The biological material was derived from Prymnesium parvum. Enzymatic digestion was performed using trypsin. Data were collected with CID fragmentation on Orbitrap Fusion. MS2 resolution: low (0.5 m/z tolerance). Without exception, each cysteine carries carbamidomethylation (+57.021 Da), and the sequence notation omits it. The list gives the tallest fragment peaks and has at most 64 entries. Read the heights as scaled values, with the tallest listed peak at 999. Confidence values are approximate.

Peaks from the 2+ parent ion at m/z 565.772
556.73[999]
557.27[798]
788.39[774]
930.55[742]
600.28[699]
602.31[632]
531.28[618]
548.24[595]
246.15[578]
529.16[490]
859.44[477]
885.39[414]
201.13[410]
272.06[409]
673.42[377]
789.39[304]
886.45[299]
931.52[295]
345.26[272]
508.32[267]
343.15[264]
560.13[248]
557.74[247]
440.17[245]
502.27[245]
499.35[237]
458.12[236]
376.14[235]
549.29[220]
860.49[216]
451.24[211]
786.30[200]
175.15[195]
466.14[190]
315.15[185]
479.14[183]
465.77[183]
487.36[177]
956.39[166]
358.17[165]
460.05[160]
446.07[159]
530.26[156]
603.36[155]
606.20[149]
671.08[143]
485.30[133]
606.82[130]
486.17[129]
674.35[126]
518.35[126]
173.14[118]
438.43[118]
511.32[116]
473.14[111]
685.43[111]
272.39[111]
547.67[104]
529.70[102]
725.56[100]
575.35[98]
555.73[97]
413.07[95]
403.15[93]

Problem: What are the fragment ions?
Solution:
mz,ion
173.14,a2
175.15,y1
201.13,b2
246.15,y2
272.06,b3
315.15,a4
343.15,b4
345.26,y3
440.17,b5-H2O
458.12,b5
465.77,y10²⁺
529.16,b6
531.28,y5
556.73,prec-H2O²⁺
600.28,b7
602.31,y6
603.36,y6 isotope
673.42,y7
674.35,y7 isotope
786.30,b9
788.39,y8
789.39,y8 isotope
859.44,y9
860.49,y9 isotope
885.39,b10
886.45,b10 isotope
930.55,y10
931.52,y10 isotope
956.39,b11

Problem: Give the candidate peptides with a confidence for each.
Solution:
- AEAADAADAVAR (very strong)

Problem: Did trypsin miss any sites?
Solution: None.

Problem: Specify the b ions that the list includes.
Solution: b2, b3, b4, b5, b6, b7, b9, b10 and b11.

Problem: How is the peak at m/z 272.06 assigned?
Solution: m/z 272.06 = b3; the first 3 residues (AEA), charge 1+.